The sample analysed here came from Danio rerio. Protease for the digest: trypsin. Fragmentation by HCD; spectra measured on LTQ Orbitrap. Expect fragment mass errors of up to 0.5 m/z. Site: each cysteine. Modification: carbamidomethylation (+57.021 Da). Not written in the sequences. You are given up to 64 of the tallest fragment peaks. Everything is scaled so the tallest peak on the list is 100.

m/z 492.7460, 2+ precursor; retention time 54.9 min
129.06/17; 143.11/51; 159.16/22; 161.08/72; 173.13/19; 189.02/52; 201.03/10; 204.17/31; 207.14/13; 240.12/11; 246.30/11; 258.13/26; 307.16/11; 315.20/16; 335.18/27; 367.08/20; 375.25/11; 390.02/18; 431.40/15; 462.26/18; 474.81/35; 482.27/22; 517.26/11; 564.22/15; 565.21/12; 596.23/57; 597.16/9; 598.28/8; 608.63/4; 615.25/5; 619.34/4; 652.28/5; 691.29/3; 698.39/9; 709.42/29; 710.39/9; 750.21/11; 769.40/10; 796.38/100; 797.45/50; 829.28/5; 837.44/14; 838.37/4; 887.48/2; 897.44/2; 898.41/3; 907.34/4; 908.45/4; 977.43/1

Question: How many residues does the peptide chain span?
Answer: The peptide is 9 residues long.

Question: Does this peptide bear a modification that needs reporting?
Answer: No.

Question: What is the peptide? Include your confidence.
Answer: STSLNFMGK (99%)

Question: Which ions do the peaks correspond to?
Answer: 129.06 [y1-H2O]; 161.08 [a2]; 189.02 [b2]; 204.17 [y2]; 258.13 [b3-H2O]; 335.18 [y3]; 482.27 [y4]; 596.23 [y5]; 597.16 [y5 iso1]; 691.29 [y6-H2O]; 709.42 [y6]; 710.39 [y6 iso1]; 796.38 [y7]; 797.45 [y7 iso1]; 838.37 [b8]; 897.44 [y8]